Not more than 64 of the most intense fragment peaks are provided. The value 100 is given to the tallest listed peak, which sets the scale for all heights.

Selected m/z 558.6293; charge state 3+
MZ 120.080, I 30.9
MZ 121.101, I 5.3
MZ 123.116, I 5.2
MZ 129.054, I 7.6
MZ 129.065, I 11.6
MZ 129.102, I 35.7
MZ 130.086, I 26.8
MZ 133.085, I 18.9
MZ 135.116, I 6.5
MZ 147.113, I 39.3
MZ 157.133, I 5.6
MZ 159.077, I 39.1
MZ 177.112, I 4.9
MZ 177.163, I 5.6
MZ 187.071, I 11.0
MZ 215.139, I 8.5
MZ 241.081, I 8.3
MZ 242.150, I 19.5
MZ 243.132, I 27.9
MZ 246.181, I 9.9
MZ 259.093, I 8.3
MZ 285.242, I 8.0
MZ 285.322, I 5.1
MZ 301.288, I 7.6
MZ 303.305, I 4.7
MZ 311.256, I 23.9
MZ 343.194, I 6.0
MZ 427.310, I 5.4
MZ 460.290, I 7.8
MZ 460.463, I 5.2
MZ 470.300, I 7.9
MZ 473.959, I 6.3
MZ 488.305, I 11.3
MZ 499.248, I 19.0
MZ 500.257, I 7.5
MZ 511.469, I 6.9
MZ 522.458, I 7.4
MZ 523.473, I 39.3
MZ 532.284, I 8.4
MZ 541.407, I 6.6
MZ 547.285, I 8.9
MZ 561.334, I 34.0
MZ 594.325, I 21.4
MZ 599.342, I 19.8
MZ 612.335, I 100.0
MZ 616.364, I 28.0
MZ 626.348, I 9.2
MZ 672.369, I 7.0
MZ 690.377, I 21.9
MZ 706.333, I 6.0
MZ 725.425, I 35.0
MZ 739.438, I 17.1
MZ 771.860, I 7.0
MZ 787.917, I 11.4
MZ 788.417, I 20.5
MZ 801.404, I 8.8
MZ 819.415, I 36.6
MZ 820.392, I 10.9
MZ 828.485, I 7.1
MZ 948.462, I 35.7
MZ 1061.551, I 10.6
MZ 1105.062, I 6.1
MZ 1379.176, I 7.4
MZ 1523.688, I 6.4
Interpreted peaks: {"147.113": "y1 +K", "460.290": "y4 +GQK", "561.334": "y5 +T", "690.377": "y6 +E", "819.415": "y7 +E", "948.462": "y8 +E", "1061.551": "y9 +I", "787.917": "y14^2", "129.102": "y1-H2O", "130.086": "y1-NH3", "672.369": "y6-H2O", "801.404": "y7-H2O", "788.417": "y14^2 M+1"}
Best candidate: (ac)-GALESLIEEETGQKK (prob. 0.90)
Modified residues: acetylation on the N-terminus
Chemical formula: C71H120N18O28
Error: +8.4 ppm
Matched intensity: 29%
Neutral mass: 1672.866 Da
Residues the ladder does not order: A2-L6, G12-K14

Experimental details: The specimen is from Homo sapiens. For digestion, trypsin was used. Fragmentation used: HCD.